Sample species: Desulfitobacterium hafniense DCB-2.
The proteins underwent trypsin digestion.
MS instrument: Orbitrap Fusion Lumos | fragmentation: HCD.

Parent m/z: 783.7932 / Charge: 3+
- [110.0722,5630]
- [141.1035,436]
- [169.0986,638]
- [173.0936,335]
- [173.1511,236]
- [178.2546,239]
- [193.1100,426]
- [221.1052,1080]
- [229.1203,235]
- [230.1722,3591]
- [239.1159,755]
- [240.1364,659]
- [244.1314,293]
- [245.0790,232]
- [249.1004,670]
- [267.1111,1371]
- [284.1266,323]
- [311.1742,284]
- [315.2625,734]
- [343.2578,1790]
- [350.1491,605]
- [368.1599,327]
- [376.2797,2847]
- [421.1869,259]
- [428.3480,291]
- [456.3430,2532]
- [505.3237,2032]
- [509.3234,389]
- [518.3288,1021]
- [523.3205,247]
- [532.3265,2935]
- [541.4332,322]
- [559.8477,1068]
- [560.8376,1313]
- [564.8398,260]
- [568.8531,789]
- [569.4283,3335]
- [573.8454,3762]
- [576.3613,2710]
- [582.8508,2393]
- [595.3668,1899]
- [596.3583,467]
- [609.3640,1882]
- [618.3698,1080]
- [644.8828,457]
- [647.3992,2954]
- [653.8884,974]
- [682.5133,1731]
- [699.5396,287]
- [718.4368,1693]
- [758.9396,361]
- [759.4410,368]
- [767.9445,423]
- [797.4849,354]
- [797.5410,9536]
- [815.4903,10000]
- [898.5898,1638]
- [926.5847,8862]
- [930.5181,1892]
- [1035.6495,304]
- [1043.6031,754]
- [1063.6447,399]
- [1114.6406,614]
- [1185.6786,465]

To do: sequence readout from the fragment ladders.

With a charge of 3+, the precursor at m/z 783.7932 amounts to 2348.358 Da as a neutral molecule.

In the y series, reading runs from the C-terminus and begins at water plus a proton (19.018):
y1 376.2797: +357.2619 = K(+229.16)
y2 505.3237: +129.0440 = E
y3 576.3613: +71.0376 = A
y4 647.3992: +71.0379 = A
y5 718.4368: +71.0376 = A
y6 815.4903: +97.0535 = P
y7 930.5181: +115.0278 = D
y8 1043.6031: +113.0850 = L/I
y9 1114.6406: +71.0375 = A
y10 1185.6786: +71.0380 = A
Last y -> MH+ (whole peptide): 1163.69 = an unresolved gap

b fragments, read from the N-terminus, starting with one proton (1.007):
b1 343.2578: +342.2505 = L/I with the terminal +229.16
b2 456.3430: +113.0852 = L/I
b3 569.4283: +113.0853 = L/I
b4 682.5133: +113.0850 = L/I
b5 797.5410: +115.0277 = D
b6 926.5847: +129.0437 = E
b7 1063.6447: +137.0600 = H

b 1063.6447 plus y 1185.6786 differs from the neutral mass plus two protons by 101.05 = T

[TMT6plex]-LLLLDEHTAALDPAAAEK[TMT6plex] matches; calculated mass 2348.336 Da. Caveat: nothing in these steps tells L from I.

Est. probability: 99%
Matched peaks:
- 110.0722: imm. H
- 141.1035: internal PA-CO
- 169.0986: internal PA
- 173.0936: internal TA
- 221.1052: internal HT-H2O
- 229.1203: internal LD
- 230.1722: intact tag
- 239.1159: internal HT
- 240.1364: internal PAA
- 244.1314: internal TAA
- 245.0790: internal DE
- 249.1004: internal EH-H2O
- 267.1111: internal EH
- 284.1266: internal DPA
- 311.1742: internal PAAA
- 315.2625: a1
- 343.2578: b1
- 350.1491: internal EHT-H2O
- 368.1599: internal EHT
- 376.2797: y1
- 428.3480: a2
- 456.3430: b2
- 505.3237: y2
- 523.3205: b7-H2O²⁺
- 532.3265: b7²⁺
- 541.4332: a3
- 569.4283: b3
- 573.8454: b8-H2O²⁺
- 576.3613: y3
- 582.8508: b8²⁺
- 609.3640: b9-H2O²⁺
- 618.3698: b9²⁺
- 644.8828: b10-H2O²⁺
- 647.3992: y4
- 653.8884: b10²⁺
- 682.5133: b4
- 718.4368: y5
- 758.9396: b12-H2O²⁺
- 759.4410: b12-H2O²⁺+i
- 767.9445: b12²⁺
- 797.4849: y6-H2O
- 797.5410: b5
- 815.4903: y6
- 898.5898: a6
- 926.5847: b6
- 930.5181: y7
- 1035.6495: a7
- 1043.6031: y8
- 1063.6447: b7
- 1114.6406: y9
- 1185.6786: y10